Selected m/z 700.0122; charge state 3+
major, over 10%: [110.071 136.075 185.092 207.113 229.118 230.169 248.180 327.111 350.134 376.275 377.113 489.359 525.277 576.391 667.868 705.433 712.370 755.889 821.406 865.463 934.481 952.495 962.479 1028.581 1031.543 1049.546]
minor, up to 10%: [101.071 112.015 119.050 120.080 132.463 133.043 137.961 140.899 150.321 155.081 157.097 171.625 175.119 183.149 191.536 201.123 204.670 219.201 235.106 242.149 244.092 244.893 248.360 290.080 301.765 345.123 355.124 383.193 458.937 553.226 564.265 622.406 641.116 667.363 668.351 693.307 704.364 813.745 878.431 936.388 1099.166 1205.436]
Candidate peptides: {"YADLTEDQLPSC(cam)ESLK(tmt)": "confident"}
PTMs: carbamidomethylation on C12 and a TMT 6/10/11-plex tag on K16; Molecular formula: C87[13C]4H145N20[15N]O33S; Precursor mass error: +0.4 ppm; Cleavages seen: 12 of 15; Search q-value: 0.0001; Neutral mass: 2097.015 Da
Marked peaks:
* 101.071 = immonium Q
* 133.043 = immonium C(cam)
* 136.075 = immonium Y
* 157.097 = internal PS-CO
* 185.092 = internal PS
* 201.123 = internal SL
* 207.113 = a2
* 229.118 = internal DL
* 230.169 = tag ion
* 235.106 = b2
* 242.149 = internal QL
* 244.092 = internal DQ
* 290.080 = internal C(cam)E
* 327.111 = internal PSC(cam)-H2O
* 345.123 = internal PSC(cam)
* 350.134 = b3
* 376.275 = y1
* 377.113 = internal SC(cam)E
* 489.359 = y2
* 525.277 = y7++
* 564.265 = b5
* 576.391 = y3
* 693.307 = b6
* 705.433 = y4
* 865.463 = y5
* 934.481 = y6-H2O
* 936.388 = b8
* 952.495 = y6
* 1031.543 = y7-H2O
* 1049.546 = y7

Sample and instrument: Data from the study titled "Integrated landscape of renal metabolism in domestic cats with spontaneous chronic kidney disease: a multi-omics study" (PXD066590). In terms of species, the sample is from Felis catus. Sample conditions: material: kidney cortex. enzyme=trypsin. Run on Orbitrap Fusion Lumos.